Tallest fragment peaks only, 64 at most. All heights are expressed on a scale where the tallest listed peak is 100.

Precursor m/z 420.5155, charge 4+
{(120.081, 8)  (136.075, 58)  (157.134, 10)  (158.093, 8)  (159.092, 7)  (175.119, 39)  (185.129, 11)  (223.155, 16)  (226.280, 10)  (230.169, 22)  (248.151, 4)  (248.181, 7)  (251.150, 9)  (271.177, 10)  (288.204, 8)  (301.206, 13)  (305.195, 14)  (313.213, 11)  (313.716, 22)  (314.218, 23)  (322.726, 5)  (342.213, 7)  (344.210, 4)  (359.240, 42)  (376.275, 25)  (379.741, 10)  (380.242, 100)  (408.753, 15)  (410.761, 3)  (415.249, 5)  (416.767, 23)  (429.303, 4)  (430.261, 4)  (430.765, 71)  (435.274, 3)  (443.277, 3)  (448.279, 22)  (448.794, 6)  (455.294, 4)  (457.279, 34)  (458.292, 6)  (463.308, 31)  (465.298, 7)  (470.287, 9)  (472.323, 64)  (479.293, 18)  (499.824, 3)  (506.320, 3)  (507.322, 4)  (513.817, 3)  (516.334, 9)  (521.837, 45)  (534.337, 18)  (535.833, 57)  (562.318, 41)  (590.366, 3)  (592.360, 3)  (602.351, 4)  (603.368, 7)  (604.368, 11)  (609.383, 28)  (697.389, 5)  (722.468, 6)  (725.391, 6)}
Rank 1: [+229.1629]-K[+229.1629]GDTPLHIAIR (0.99)
PTMs: a TMT 6/10/11-plex tag on the N-terminus and a TMT 6/10/11-plex tag on K1 | Calculated monoisotopic mass: 1678.0296 Da | Error: +2.0 ppm | Matched intensity: 55% | Cleavages seen: 9 of 10 | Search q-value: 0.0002 | Protein's organism: Homo sapiens | Residues the ladder does not order: K1-G2
What each peak is: [(157.13, "int. IA-CO"), (158.09, "y1-NH3"), (175.12, "y1"), (185.13, "int. IA"), (223.16, "int. LH-CO"), (230.17, "intact tag"), (251.15, "int. LH"), (271.18, "y2-NH3"), (288.20, "y2"), (305.20, "y5²⁺"), (314.22, "b2-NH3²⁺"), (322.73, "b2²⁺"), (342.21, "y3-NH3"), (359.24, "y3"), (380.24, "b3²⁺"), (430.77, "b4²⁺"), (435.27, "int. LHIA"), (455.29, "y4-NH3"), (470.29, "b5-H2O²⁺"), (472.32, "y4"), (479.29, "b5²⁺"), (535.83, "b6²⁺"), (592.36, "y5-NH3"), (604.37, "b7²⁺"), (609.38, "y5"), (722.47, "y6")]

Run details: The origin of the sample is Homo sapiens. Recorded for this sample: strain: SaOS-2; material: osteosarcoma cells; tmt mix: MST4 overexpression and empty vector control, three replicates each. The digest was prepared with trypsin. The spectra come from Orbitrap Fusion, and fragmentation was by HCD.